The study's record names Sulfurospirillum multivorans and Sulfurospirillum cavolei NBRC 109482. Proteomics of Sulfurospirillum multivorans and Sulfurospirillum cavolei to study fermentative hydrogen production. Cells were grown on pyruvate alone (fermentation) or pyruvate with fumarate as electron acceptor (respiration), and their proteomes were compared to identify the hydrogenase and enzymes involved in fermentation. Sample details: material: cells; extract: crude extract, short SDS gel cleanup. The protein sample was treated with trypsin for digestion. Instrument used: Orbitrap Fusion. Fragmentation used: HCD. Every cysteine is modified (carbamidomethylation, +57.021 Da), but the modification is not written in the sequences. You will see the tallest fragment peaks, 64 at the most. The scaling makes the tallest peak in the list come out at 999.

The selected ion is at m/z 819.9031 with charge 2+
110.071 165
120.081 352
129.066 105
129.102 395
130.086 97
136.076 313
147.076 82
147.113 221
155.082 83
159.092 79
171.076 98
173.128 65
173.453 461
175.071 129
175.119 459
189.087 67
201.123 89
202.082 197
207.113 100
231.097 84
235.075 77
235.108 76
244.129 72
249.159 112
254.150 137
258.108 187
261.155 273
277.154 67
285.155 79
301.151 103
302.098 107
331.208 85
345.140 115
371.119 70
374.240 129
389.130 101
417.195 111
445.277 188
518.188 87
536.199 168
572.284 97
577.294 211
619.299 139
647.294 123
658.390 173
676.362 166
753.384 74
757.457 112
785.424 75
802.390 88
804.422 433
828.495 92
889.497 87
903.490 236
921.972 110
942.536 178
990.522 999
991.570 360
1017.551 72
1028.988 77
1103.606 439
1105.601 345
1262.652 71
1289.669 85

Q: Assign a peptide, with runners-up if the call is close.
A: FSDGEISVQVSESVR, probability 0.99

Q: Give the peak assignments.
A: 175.119 -> y1 | 577.294 -> y5 | 676.362 -> y6 | 804.422 -> y7 | 903.490 -> y8 | 990.522 -> y9 | 1103.606 -> y10 | 1289.669 -> y12 | 235.108 -> b2 | 536.199 -> b5 | 518.188 -> b5-H2O | 207.113 -> a2 | 302.098 -> internal DGE | 389.130 -> internal SDGE | 120.081 -> immonium F

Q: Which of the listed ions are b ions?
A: b2 and b5.

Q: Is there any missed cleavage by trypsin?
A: No.